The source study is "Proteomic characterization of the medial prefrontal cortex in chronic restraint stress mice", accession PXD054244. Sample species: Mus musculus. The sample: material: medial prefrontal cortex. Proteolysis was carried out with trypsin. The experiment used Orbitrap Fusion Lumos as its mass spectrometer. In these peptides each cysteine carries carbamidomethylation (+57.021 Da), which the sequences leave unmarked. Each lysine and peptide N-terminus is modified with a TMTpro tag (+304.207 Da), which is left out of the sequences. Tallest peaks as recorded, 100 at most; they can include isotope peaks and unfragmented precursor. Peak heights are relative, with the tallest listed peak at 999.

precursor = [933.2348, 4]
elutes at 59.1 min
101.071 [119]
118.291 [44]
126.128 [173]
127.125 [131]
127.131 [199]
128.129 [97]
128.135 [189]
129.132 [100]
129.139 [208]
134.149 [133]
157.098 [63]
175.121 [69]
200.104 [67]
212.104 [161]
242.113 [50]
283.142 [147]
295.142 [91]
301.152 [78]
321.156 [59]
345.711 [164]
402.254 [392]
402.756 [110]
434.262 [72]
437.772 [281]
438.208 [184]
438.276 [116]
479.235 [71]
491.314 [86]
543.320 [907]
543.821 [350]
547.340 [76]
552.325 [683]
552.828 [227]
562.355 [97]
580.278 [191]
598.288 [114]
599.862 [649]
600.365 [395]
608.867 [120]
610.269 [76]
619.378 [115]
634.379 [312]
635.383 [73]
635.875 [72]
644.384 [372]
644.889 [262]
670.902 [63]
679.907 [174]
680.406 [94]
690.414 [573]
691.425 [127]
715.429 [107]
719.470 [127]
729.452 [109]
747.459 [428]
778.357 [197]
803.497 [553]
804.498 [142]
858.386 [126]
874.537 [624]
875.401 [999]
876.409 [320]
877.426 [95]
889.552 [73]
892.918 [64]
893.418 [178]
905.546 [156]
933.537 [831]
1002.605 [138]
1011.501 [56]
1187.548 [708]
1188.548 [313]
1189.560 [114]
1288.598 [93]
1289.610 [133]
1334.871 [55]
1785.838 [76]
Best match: SVAGALAQTLAAAAASVSTPGPSSATPSQPPATCSSR, very likely
Modifications: only the fixed ones
Formula: C150[13C]7H262N44[15N]2O56S
Monoisotopic mass: 3728.8964 Da
Mass error: +3.7 ppm
Explained intensity: 45%
Bonds covered: 14 of 36
Protein: TSC22 domain family protein 2 (Tsc22d2, E9Q7M2)
Location: 113-149
Neutral mass: 3728.910 Da
Fragment assignments: 101.071: imm Q | 126.128: reporter | 127.125: reporter | 127.131: reporter | 128.129: reporter | 128.135: reporter | 129.132: reporter | 129.139: reporter | 134.149: reporter | 175.121: y1 | 200.104: internal AGA | 242.113: internal GPS | 283.142: internal AQT-H2O | 301.152: internal AQT | 438.208: y8 2+ | 491.314: b2 | 562.355: b3 | 610.269: y5 | 619.378: b4 | 690.414: b5 | 778.357: y7 | 803.497: b6 | 804.498: b6 M+1 | 858.386: y8-NH3 | 874.537: b7 | 875.401: y8 | 876.409: y8 M+1 | 892.918: y18 2+ | 1002.605: b8 | 1187.548: y11 | 1188.548: y11 M+1 | 1189.560: y11 M+2 | 1288.598: y12 | 1289.610: y12 M+1